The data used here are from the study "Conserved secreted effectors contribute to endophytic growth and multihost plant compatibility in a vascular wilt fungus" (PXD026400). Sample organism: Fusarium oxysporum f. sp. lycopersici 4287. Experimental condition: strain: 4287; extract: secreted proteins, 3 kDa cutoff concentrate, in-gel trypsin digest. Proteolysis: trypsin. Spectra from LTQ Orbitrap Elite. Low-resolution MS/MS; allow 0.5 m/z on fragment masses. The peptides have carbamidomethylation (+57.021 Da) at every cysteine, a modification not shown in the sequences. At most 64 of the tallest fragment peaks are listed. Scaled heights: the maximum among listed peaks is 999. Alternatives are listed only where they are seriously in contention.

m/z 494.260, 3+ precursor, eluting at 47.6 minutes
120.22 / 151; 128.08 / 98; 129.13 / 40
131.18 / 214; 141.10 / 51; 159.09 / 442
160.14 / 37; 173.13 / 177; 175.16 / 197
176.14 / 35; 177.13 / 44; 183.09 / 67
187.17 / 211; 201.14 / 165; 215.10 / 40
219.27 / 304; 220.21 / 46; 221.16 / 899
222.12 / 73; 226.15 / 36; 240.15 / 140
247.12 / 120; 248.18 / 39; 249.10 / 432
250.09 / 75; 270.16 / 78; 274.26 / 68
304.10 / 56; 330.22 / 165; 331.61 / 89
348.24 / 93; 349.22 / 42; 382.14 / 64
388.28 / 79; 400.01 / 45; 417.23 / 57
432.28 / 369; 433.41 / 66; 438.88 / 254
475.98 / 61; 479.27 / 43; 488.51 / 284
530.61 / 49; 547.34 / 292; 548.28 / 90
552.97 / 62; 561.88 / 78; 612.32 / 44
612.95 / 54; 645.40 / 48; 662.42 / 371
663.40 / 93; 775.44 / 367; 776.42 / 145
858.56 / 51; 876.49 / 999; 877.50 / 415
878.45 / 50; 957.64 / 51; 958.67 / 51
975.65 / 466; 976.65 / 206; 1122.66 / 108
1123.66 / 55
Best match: ASVTFVTLDDKER
ID confidence: firm
Lower-ranked matches: none close
PTMs: none | Elemental formula: C64H105N17O23 | Monoisotopic mass: 1479.7569 Da | Neutral mass: 1479.758 Da | Termini: one end was not made by the enzyme | Stretches of unproven order: A1-S2
Fragment annotation:
| m/z | ion |
|---|---|
| 876.49 | y7 |
| 975.65 | y8 |
| 159.09 | b2 |
| 877.50 | y7 isotope |
| 662.42 | y5 |
| 432.28 | y3 |
| 775.44 | y6 |
| 547.34 | y4 |
| 438.88 | y7++ |
| 131.18 | a2 |
| 976.65 | y8 isotope |
| 175.16 | y1 |
| 120.22 | imm. F |
| 776.42 | y6 isotope |
| 240.15 | b3-H2O |
| 1122.66 | y9 |
| 663.40 | y5 isotope |
| 548.28 | y4 isotope |
| 331.61 | y5++ |
| 388.28 | y6++ |
| 561.88 | y9++ |
| 274.26 | y4++ |
| 433.41 | y3 isotope |
| 552.97 | y9-H2O++ |
| 304.10 | y2 |
| 1123.66 | y9 isotope |
| 141.10 | b2-H2O |
| 612.32 | y10++ |
| 479.27 | y8-H2O++ |